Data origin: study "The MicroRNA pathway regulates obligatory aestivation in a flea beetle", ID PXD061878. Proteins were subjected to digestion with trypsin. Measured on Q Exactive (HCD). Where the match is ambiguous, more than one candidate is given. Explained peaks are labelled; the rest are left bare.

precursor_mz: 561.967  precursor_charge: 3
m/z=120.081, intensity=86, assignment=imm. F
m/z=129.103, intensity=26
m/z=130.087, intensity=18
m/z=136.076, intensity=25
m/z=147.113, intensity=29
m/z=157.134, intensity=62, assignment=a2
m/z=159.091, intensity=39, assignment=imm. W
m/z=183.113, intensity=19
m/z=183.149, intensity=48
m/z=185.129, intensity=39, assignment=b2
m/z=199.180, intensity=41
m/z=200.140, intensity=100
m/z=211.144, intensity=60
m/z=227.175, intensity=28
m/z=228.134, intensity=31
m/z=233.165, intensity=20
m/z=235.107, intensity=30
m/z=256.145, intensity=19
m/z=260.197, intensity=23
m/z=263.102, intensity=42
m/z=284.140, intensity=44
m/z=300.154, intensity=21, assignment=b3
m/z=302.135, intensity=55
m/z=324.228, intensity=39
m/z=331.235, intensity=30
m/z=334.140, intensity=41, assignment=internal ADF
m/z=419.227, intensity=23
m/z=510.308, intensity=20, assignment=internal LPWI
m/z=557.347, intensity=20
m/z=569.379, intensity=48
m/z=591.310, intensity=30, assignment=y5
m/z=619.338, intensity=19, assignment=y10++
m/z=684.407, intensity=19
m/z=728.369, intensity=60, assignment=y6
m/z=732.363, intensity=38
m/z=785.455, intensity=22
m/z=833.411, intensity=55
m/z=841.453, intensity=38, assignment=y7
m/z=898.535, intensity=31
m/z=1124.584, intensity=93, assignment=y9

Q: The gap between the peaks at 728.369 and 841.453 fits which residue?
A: Subtraction gives 113.084, which matches the residue mass of leucine or isoleucine (L/I) (113.084).

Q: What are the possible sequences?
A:
- IADFLPWIHTTVRD - 99%

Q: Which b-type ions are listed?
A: b2 and b3.

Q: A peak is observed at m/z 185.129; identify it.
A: m/z 185.129 is due to b2, that is, the first 2 residues (IA), charge 1+.

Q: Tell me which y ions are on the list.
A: y5, y6, y7, y9 and y10.